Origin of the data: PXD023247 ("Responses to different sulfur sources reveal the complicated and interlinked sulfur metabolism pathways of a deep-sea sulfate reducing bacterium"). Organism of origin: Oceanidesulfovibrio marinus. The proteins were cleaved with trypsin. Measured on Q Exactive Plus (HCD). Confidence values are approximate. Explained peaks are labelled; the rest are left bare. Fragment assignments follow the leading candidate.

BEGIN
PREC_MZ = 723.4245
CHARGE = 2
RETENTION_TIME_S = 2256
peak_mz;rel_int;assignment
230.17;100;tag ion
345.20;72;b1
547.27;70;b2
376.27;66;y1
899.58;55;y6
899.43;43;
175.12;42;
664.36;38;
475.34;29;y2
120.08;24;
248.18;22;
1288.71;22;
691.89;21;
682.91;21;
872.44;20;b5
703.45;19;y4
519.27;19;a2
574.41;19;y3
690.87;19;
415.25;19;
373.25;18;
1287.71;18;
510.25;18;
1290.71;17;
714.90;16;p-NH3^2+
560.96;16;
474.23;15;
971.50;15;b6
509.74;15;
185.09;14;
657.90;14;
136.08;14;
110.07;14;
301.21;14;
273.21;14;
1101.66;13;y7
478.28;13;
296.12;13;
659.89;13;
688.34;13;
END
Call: [TMT6plex]-DW[Oxidation]PVEVVK[TMT6plex], probability 90%
Mods: a TMT 6/10/11-plex tag on the N-terminus, oxidation on W2 and a TMT 6/10/11-plex tag on K8 | Precursor mass error: +0.9 ppm | Intensity explained: 49% | Bond coverage: 6 of 7 | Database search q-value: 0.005 | From protein: FprA family A-type flavoprotein (DQK91_13865, A0A6P1ZEH7) | Position in protein: 120-127 | Organism: Oceanidesulfovibrio marinus | Measured neutral mass: 1444.834 Da